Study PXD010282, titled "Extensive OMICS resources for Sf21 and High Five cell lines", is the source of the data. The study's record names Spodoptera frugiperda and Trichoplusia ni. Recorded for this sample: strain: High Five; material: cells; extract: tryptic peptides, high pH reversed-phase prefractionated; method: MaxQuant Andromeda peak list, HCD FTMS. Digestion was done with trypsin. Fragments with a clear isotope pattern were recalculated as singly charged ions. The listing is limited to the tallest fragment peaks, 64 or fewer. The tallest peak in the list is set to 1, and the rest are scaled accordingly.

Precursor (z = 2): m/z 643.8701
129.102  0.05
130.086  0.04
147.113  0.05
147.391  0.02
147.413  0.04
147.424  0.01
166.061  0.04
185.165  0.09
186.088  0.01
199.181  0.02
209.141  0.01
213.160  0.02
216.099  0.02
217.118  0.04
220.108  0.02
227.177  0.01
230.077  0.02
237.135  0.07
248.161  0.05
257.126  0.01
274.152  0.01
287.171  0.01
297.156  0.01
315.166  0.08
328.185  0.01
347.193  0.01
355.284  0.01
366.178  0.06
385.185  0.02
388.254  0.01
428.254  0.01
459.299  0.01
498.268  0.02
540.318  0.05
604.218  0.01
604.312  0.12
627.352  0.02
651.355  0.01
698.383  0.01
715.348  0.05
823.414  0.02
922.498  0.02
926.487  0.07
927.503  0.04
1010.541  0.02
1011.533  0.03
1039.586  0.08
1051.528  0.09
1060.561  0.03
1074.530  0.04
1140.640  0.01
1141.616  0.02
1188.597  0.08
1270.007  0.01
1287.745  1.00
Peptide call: IIAERDVELTK (probable)
Mods: none
Chemical formula: C56H99N15O19
Calculated mass: 1285.7242 Da
Share of listed intensity explained: 15%
Bond coverage: 5 of 10
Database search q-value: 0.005
Matched peaks:
y1-H2O	129.10
y1-NH3	130.09
y1	147.11
a2	199.18
b2	227.18
y2	248.16
b6	698.38
b8	926.49
b9	1039.59
y9	1060.56
b10	1140.64